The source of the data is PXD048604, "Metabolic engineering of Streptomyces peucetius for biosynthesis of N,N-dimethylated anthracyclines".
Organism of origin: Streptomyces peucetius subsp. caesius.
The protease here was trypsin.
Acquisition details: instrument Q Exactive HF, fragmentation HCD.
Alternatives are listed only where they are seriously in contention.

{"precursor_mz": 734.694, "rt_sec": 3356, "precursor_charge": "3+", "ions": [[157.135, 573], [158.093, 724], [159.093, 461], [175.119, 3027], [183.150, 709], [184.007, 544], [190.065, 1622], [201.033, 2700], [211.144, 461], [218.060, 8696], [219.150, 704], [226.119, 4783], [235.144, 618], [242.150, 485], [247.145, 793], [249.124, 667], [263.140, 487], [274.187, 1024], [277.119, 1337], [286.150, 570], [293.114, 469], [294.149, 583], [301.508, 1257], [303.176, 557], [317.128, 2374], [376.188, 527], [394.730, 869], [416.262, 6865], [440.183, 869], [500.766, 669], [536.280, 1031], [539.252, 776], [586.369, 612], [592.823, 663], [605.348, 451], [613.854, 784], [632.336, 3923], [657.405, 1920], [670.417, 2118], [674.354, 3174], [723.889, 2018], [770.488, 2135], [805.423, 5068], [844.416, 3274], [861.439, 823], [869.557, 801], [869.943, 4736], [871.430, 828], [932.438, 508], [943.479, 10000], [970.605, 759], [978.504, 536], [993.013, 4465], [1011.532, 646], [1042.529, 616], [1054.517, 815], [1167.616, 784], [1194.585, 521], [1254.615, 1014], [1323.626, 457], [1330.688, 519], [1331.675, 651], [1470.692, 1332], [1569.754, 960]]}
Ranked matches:
  GC[Carbamidomethyl]VFEYVYLARPDTDIAGR - secure
Modified residues: carbamidomethylation on C2; Formula: C98H148N26O30S; Theoretical neutral mass: 2201.0575 Da; Backbone bonds with an ion: 14 of 18; From protein: Amidophosphoribosyltransferase (purF, A0ABY6IAY2); Residues: 267-285; Species: Streptomyces peucetius; Stretches of unproven order: G1-C2, P12-D13, T14-D15, A17-G18
Ions assigned: y1-NH3+ 158.093, y1+ 175.119, a2+ 190.065, b2+ 218.060, int. VF-CO 219.150, int. YV-CO 235.144, int. IAG 242.150, int. VF 247.145, int. FE-CO 249.124, int. YV 263.140, int. FE 277.119, y3-NH3+ 286.150, int. EY 293.114, y3+ 303.176, b3+ 317.128, int. VFE 376.188, y4+ 416.262, int. FEY 440.183, y9++ 500.766, y10++ 536.280, int. VFEY 539.252, y11++ 592.823, y6+ 632.336, y12++ 674.354, y13++ 723.889, y14++ 805.423, y8+ 844.416, y15-NH3++ 861.439, y15++ 869.943, y16++ 943.479, y17++ 993.013, y11-NH3+ 1167.616, y12-NH3+ 1330.688